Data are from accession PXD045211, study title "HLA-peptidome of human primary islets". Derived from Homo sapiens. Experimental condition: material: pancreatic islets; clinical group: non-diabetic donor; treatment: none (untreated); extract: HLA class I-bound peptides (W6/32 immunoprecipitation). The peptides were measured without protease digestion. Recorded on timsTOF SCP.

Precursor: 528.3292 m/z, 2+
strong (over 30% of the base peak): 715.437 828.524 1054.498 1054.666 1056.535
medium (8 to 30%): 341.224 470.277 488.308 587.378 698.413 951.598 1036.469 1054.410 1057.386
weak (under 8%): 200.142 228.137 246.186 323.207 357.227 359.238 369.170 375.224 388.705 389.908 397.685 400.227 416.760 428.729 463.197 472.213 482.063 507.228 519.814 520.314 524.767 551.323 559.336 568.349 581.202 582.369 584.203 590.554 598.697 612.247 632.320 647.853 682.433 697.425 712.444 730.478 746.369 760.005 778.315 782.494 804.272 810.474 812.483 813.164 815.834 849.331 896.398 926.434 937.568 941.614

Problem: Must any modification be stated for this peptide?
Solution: No reportable modification.

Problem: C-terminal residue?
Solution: Valine, V.

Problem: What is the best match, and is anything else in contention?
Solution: NLLQVLEKV
Posterior probability: 0.99

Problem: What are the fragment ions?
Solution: y2 at 246.186, y3 at 375.224, y4 at 488.308, y5 at 587.378, y6 at 715.437, y7 at 828.524, y8 at 941.614, b2 at 228.137, b3 at 341.224, b5 at 568.349, b7 at 810.474, y3-18 at 357.227, y6-18 at 697.425, y6-17 at 698.413, b3-18 at 323.207, b5-17 at 551.323, a2 at 200.142, precursor-17(2+) at 519.814